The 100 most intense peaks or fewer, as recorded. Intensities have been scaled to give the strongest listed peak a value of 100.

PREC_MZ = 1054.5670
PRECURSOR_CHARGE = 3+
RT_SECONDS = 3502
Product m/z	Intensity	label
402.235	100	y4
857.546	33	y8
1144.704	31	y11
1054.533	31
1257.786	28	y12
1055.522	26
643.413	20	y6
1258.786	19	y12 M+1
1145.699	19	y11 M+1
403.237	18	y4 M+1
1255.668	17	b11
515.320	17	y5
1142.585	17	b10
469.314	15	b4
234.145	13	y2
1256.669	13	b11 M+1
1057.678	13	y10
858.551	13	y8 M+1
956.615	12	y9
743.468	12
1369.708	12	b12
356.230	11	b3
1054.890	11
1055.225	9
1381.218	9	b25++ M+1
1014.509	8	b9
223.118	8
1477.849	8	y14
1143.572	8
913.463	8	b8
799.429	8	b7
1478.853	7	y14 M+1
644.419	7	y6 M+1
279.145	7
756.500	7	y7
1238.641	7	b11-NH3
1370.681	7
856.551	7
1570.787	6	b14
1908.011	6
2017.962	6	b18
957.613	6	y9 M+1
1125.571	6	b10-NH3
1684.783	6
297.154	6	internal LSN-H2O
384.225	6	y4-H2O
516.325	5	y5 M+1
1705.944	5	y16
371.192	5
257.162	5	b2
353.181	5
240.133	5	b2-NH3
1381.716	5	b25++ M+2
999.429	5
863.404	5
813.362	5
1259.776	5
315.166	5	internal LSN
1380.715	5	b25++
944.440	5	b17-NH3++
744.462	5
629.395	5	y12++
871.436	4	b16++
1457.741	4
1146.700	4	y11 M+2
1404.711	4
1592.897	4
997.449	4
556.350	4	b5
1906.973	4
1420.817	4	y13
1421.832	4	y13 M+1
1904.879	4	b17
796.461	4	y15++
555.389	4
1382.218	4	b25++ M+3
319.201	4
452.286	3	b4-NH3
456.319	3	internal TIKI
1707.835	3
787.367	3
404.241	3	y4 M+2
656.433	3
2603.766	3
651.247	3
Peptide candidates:
#1 KQVLSNENTQLNSNNGYLSTVTIKIPASK [secure]
Mods: none
Chemical formula: C136H229N39O47
Precursor mass error: +2.0 ppm
Matched intensity: 74%
Bonds covered: 24 of 28
Taxon: Bos taurus
Precursor neutral mass: 3160.679 Da
Stretches of unproven order: K1-Q2, N6-E7, P26-A27, S28-K29

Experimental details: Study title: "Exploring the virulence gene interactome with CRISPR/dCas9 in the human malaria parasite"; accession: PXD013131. The sample originates from Plasmodium falciparum 3D7. Experimental condition: strain: 3D7. The digest was prepared with trypsin. Mass spectrometer: Q Exactive HF-X. Fragmentation method: HCD.